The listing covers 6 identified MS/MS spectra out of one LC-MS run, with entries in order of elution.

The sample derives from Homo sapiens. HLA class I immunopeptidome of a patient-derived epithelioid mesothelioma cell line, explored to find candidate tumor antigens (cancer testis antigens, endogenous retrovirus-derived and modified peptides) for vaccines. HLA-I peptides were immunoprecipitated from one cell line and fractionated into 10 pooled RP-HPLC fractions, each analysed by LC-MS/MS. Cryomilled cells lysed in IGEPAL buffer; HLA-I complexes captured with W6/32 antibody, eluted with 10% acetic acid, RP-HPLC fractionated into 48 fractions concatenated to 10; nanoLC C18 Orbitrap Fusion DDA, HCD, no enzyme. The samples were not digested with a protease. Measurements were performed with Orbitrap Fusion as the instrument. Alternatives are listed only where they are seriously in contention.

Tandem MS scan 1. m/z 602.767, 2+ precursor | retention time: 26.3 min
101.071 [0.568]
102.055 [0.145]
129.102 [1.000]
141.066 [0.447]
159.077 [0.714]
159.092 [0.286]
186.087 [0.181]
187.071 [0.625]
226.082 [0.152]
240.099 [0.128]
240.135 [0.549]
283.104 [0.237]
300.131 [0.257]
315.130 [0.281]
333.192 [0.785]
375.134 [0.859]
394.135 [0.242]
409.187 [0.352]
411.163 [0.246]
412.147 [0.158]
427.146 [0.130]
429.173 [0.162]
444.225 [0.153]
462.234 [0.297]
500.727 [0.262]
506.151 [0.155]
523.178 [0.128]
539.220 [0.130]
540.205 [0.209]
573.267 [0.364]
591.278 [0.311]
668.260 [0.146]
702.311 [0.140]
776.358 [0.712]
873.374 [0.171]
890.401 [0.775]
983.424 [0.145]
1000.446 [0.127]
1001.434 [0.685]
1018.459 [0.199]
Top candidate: GEQNGQEEKW
Reliability: almost certain
Fragment matches: 101.07 = imm. Q, 102.06 = imm. E, 159.08 = a2, 159.09 = imm. W, 186.09 = internal GQ, 187.07 = b2, 300.13 = internal QNG, 315.13 = b3, 333.19 = y2, 411.16 = b4-H2O, 412.15 = b4-NH3, 429.17 = b4, 444.23 = y3-H2O, 462.23 = y3, 573.27 = y4-H2O, 591.28 = y4, 702.31 = y5-NH3, 776.36 = y6, 873.37 = y7-NH3, 890.40 = y7, 1001.43 = y8-NH3, 1018.46 = y8

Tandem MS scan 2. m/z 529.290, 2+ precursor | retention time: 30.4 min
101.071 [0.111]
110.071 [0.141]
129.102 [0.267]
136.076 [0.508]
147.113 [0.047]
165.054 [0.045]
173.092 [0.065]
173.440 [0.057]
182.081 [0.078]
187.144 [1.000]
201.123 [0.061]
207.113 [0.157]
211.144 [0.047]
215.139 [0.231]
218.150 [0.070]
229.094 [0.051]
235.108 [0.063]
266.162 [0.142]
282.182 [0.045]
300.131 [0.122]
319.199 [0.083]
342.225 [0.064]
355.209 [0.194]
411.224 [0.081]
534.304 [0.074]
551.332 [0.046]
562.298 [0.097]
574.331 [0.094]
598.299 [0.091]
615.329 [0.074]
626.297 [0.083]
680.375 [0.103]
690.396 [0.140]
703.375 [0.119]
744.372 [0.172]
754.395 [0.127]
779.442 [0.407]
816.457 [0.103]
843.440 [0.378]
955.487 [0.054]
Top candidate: TIVEM[Oxidation]LHKA
Reliability: almost certain
Fragment matches: 110.07 = imm. H, 187.14 = a2, 201.12 = y2-NH3, 215.14 = b2, 218.15 = y2, 266.16 = internal HK, 355.21 = y3, 551.33 = y5-CH4SO, 598.30 = y5-NH3, 615.33 = y5, 680.38 = y6-CH4SO, 703.38 = b6, 744.37 = y6, 779.44 = y7-CH4SO, 843.44 = y7

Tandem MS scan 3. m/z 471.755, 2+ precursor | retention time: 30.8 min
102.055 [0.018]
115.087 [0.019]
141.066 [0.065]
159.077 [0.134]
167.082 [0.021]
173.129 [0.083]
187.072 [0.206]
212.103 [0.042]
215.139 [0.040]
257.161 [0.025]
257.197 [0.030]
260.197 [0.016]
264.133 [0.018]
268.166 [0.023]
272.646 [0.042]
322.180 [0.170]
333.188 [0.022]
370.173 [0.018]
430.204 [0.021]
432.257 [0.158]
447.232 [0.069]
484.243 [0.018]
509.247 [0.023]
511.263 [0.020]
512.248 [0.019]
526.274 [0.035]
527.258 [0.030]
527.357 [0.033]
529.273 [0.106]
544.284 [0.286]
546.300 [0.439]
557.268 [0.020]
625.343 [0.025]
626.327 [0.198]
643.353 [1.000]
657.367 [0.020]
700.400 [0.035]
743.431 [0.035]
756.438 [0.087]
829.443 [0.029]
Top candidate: GELPNGTRV
Reliability: almost certain
Fragment matches: 102.06 = imm. E, 159.08 = a2, 187.07 = b2, 212.10 = internal PN, 257.16 = y2-NH3, 322.18 = y6++, 370.17 = internal PNGT, 432.26 = y4, 526.27 = internal PNGTR, 529.27 = y5-NH3, 546.30 = y5, 625.34 = y6-H2O, 626.33 = y6-NH3, 643.35 = y6, 756.44 = y7

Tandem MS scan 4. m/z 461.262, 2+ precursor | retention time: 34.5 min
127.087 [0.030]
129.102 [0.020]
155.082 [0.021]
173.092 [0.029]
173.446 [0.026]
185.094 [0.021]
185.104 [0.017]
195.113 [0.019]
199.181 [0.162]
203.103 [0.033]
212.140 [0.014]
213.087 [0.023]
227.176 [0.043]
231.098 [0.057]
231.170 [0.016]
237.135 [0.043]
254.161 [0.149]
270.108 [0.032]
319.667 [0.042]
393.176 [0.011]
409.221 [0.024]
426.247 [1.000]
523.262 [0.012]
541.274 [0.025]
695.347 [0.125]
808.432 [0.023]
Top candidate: LLGPDPRPG
Reliability: almost certain
Fragment matches: 155.08 = y2-H2O, 173.09 = y2, 185.09 = internal PD-CO, 199.18 = a2, 213.09 = internal PD, 227.18 = b2, 254.16 = internal PR, 270.11 = internal GPD, 319.67 = y6++, 409.22 = y4-NH3, 426.25 = y4, 523.26 = y5-H2O, 541.27 = y5, 695.35 = y7, 808.43 = y8

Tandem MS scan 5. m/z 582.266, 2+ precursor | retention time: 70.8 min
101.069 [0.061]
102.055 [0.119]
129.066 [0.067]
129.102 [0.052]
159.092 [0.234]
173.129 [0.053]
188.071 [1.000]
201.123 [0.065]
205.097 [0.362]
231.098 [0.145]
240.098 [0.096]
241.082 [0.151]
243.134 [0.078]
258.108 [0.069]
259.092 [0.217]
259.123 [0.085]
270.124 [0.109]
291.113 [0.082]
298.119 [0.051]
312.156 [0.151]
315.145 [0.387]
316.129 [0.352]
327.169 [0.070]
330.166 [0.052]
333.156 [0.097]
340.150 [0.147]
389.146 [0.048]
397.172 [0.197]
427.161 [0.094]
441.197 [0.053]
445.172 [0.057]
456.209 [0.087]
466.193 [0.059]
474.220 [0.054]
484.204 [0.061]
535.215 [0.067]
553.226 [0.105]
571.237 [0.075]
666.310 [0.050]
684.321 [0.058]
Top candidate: EEVGSSLEQW
Reliability: highly likely
Fragment matches: 102.06 = a1, 159.09 = imm. W, 173.13 = internal SL-CO, 201.12 = internal SL, 205.10 = y1, 231.10 = a2, 240.10 = internal EQ-H2O, 241.08 = b2-H2O, 243.13 = internal LE, 258.11 = internal EQ, 259.09 = b2, 315.15 = y2-H2O, 316.13 = y2-NH3, 330.17 = a3, 333.16 = y2, 340.15 = b3-H2O, 397.17 = b4-H2O, 445.17 = y3-NH3, 484.20 = b5-H2O, 571.24 = b6-H2O, 684.32 = b7-H2O

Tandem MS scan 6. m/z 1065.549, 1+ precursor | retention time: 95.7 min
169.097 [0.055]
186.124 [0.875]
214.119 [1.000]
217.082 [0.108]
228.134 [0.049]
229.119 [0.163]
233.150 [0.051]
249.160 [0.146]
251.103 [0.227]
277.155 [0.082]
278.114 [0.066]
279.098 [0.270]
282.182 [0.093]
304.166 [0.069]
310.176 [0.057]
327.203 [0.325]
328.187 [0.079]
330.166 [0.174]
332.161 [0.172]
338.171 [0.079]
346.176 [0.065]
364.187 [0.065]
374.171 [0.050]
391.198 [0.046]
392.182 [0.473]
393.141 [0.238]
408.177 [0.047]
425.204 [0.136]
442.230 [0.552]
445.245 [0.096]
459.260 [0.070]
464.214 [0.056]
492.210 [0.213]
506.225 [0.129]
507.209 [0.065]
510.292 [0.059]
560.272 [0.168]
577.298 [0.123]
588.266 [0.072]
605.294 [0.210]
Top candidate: NVIDYIDTI
Reliability: almost certain
Fragment matches: 186.12 = a2, 214.12 = b2, 217.08 = internal DT, 229.12 = internal ID, 233.15 = y2, 249.16 = internal YI-CO, 251.10 = internal DY-CO, 277.16 = internal YI, 279.10 = internal DY, 327.20 = b3, 328.19 = internal VID, 330.17 = y3-H2O, 392.18 = internal IDY, 425.20 = b4-NH3, 442.23 = b4, 507.21 = internal DYID, 577.30 = a5, 588.27 = b5-NH3, 605.29 = b5